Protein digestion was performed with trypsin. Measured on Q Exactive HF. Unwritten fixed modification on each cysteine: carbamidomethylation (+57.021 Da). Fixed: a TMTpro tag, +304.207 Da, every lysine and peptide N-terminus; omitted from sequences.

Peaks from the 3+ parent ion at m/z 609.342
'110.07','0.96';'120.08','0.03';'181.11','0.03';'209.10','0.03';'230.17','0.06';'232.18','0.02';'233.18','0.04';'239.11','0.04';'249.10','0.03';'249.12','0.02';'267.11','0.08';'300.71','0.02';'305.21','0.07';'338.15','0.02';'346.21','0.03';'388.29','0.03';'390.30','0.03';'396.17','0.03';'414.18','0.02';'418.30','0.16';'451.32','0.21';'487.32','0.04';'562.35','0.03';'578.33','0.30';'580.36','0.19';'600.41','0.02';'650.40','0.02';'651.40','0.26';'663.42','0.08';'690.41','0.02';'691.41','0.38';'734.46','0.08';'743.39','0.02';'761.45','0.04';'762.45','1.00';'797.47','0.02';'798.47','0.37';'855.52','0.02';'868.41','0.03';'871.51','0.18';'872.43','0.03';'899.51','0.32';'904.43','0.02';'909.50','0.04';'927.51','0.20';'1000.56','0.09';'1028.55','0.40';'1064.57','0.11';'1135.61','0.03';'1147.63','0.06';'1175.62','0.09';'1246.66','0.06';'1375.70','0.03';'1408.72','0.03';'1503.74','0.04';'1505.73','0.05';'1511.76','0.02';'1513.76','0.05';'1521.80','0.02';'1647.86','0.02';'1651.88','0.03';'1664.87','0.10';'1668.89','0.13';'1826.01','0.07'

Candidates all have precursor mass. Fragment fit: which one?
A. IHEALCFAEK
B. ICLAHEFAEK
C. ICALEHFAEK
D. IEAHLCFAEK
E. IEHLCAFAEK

ICLAHEFAEK, option B. The matched b and y ions number 10 for A, 17 for B, 13 for C, 10 for D and 10 for E.

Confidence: almost certain, 99%
Matched peaks: b4 = 762.45 | Imm-H = 110.07 | b6 = 1028.55 | b3 = 691.41 | y4 = 798.47 | b5 = 899.51 | b2 = 578.33 | y3 = 651.40 | y1 = 451.32 | y5 = 927.51 | y2 = 580.36 | a5 = 871.51 | b1 = 418.30 | y6 = 1064.57 | b7 = 1175.62 | a6 = 1000.56 | int HE = 267.11 | a4 = 734.46 | a3 = 663.42 | cleaved tag = 305.21 | prec = 1826.01 | a7 = 1147.63 | b8 = 1246.66 | y5-H2O = 909.50 | int HE-CO = 239.11 | Imm-F = 120.08 | y9 = 1408.72 | y7 = 1135.61 | a1 = 390.30 | b9 = 1375.70 | int HEF-H2O = 396.17 | int HE-H2O = 249.10 | int AH = 209.10 | int AH-CO = 181.11 | y2-H2O = 562.35 | int AHE = 338.15 | int HEF = 414.18